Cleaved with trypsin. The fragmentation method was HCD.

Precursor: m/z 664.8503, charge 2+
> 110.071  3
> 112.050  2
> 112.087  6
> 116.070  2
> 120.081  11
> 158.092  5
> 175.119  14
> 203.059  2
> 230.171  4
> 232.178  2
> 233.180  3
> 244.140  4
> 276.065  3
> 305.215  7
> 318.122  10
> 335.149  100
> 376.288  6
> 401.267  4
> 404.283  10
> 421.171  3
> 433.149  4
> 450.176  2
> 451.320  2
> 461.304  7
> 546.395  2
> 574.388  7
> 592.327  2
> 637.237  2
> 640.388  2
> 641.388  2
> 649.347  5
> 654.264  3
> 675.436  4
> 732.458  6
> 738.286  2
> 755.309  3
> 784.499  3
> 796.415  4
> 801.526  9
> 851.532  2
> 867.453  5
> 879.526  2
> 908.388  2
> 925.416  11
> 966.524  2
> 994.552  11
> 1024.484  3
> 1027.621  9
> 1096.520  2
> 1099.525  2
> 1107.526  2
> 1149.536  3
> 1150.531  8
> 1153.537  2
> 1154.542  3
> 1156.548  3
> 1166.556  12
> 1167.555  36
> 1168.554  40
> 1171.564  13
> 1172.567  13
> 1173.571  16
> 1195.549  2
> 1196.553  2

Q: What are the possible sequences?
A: (tmtpro)-VGLTGFDC(cam)R (99%)

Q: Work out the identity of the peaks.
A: {"R-NH3 immonium": 112.087, "F immonium": 120.081, "y1-NH3": 158.092, "y1": 175.119, "DC(cam) internal": 276.065, "tag ion": 305.215, "y2-NH3": 318.122, "y2": 335.149, "a1": 376.288, "b1": 404.283, "TGFD internal": 421.171, "y3-NH3": 433.149, "y3": 450.176, "b2": 461.304, "a3": 546.395, "b3": 574.388, "y5-NH3": 637.237, "y5": 654.264, "b4": 675.436, "b5": 732.458, "y6-NH3": 738.286, "y6": 755.309, "a6": 851.532, "b6": 879.526, "y8-NH3": 908.388, "y8": 925.416, "b7": 994.552}
Probable co-eluting peptide: (tmtpro)-TADGFAVPEPPK(tmtpro)R, charge 3, m/z 665.05; its peaks: b3 592.327, b4 649.347, b5 796.415, y4 801.526, b6 867.453, b7 966.524, y6 1027.621